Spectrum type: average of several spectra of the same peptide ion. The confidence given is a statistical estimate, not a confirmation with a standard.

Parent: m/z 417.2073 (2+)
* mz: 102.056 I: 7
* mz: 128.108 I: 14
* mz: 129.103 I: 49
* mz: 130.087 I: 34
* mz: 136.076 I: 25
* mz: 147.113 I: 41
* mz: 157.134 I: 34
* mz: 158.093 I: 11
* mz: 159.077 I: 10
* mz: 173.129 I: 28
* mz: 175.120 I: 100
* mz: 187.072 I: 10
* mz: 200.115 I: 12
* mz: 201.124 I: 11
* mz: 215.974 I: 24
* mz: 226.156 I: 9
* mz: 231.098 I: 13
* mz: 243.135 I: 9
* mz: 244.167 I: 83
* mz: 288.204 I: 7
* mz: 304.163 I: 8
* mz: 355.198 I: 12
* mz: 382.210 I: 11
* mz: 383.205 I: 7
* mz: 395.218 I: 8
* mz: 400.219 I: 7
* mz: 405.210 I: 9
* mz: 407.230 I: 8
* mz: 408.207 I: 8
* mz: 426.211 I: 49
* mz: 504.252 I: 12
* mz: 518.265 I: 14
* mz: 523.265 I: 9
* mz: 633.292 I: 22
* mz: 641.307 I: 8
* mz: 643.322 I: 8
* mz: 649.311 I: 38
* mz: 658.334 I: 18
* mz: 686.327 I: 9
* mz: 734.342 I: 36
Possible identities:
  VTEMEPK (prob. 99%)
Modified residues: none | Chemical formula: C35H60N8O13S | Explained intensity: 42% | Cleavages seen: 5 of 6 | Protein: sn-glycerol-3-phosphate import ATP-binding protein UgpC (ugpC, P10907) | Species: Escherichia coli | Order not fixed by the main ion series: M4-E5
Identified fragments: 102.06 is imm(E) | 129.10 is y1-H2O | 130.09 is y1-NH3 | 147.11 is y1 | 173.13 is a2 | 201.12 is b2 | 226.16 is y2-H2O | 244.17 is y2 | 355.20 is y3-H2O | 408.21 is prec-H2O++ | 504.25 is y4 | 633.29 is y5 | 734.34 is y6

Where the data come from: Sample: Escherichia coli. Method used for fragmentation: HCD.